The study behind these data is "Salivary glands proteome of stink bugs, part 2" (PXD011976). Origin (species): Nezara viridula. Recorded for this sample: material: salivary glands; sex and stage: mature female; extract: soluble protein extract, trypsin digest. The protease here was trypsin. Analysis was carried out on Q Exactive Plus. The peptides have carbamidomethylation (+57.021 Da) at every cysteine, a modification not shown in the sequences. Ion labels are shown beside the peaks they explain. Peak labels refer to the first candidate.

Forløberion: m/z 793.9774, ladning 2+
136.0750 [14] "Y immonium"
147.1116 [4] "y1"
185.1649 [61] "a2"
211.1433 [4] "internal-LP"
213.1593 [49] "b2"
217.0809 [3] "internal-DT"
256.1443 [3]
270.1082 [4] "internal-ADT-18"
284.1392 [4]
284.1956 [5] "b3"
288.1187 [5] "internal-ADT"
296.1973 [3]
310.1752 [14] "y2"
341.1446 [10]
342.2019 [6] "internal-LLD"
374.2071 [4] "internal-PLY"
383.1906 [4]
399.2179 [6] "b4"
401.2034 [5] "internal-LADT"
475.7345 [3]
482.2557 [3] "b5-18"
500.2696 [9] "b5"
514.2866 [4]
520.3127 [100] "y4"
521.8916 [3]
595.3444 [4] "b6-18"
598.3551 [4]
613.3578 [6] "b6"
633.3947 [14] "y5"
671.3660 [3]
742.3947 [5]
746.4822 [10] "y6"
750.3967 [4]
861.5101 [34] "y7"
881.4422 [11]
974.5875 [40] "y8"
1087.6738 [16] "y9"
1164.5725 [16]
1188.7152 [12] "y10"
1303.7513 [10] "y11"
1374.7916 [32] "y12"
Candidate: VLADTLLDLLPLYK, 99%
Chemical formula: C76H127N15O21; Theoretical neutral mass: 1585.9331 Da; Explained intensity: 86%; Bond coverage: 11 of 13; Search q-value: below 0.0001; Protein: PCI domain-containing protein (NEZAVI_LOCUS6832, A0A9P0MJS3); Position in protein: 289-302; Residues the ladder does not order: V1-L2, P11-L12
Probable second peptide in the scan: IVGGTVALPNEYPWMVMLTMR, 3+, precursor 793.41. Ions: 598.3551 [b7], 750.3967 [y6], 881.4422 [y7], 1164.5725 [y9]